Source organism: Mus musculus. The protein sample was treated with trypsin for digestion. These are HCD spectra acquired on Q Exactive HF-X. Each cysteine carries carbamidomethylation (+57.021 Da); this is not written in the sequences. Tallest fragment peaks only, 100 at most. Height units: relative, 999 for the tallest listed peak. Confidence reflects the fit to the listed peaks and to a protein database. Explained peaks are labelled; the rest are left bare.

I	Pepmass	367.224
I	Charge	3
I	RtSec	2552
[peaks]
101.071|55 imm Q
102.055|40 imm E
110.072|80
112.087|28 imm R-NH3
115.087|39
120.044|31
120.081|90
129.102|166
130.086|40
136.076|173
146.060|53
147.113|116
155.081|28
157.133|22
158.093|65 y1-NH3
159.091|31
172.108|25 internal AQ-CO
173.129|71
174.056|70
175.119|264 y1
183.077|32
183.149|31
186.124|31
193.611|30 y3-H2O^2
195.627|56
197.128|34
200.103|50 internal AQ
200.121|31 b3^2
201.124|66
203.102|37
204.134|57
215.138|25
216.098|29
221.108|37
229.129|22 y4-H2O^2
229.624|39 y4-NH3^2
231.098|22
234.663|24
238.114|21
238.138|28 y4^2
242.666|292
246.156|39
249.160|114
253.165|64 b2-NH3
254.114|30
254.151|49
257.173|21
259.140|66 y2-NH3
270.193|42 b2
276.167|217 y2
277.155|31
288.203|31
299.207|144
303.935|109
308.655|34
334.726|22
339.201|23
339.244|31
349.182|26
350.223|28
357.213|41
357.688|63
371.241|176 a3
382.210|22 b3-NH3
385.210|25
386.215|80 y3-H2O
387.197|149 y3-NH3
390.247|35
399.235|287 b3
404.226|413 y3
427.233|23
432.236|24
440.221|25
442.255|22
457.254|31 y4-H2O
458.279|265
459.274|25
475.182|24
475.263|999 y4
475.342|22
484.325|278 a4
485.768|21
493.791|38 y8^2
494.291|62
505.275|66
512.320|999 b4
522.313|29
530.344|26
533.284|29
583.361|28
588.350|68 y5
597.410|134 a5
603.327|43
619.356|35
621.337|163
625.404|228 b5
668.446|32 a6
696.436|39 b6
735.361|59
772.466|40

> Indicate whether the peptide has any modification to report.
No, there is none to report.

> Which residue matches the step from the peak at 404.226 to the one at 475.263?
The residue mass of alanine (A) is 71.037, which matches the gap of 71.037.

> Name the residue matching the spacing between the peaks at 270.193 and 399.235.
The spacing comes out at 129.042. That corresponds to glutamate (E), residue mass 129.043.

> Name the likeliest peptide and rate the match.
- IRELIAQTR - 99%

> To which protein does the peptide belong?
Laminin subunit alpha-4 (Lama4, P97927), residues 811 to 819.

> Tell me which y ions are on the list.
y1, y2, y3, y4, y5 and y8.

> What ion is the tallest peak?
At m/z 475.263: y4, corresponding to the last 4 residues (AQTR), charge 1+.